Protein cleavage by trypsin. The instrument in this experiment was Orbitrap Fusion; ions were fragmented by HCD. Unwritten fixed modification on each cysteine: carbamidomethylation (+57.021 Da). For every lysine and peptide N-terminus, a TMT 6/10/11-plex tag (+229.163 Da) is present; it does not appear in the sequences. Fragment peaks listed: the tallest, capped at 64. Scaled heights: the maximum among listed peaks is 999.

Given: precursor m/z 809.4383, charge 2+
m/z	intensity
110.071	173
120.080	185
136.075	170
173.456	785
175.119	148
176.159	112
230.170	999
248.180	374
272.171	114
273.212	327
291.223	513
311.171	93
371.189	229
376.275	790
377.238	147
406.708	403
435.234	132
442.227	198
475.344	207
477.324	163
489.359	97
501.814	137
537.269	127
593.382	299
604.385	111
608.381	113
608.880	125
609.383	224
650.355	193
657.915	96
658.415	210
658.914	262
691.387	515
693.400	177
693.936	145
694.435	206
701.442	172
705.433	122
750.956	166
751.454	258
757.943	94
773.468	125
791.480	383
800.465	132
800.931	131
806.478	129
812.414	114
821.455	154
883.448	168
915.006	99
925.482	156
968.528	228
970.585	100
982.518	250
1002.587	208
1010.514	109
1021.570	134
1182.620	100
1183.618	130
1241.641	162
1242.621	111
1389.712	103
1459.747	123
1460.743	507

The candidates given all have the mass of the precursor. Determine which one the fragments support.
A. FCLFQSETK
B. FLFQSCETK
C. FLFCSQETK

The peptide is FCLFQSETK (A). Matched b and y ions stand at 10 for A, 5 for B and 6 for C.

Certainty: confident
Ions assigned: imm(F) = 120.08, whole tag = 230.17, y1 = 376.28, b1 = 377.24, y2 = 477.32, b2 = 537.27, b3 = 650.36, y4 = 693.40, prec-NH3^2 = 800.93, y5 = 821.46, b5 = 925.48, y6 = 968.53, y8 = 1241.64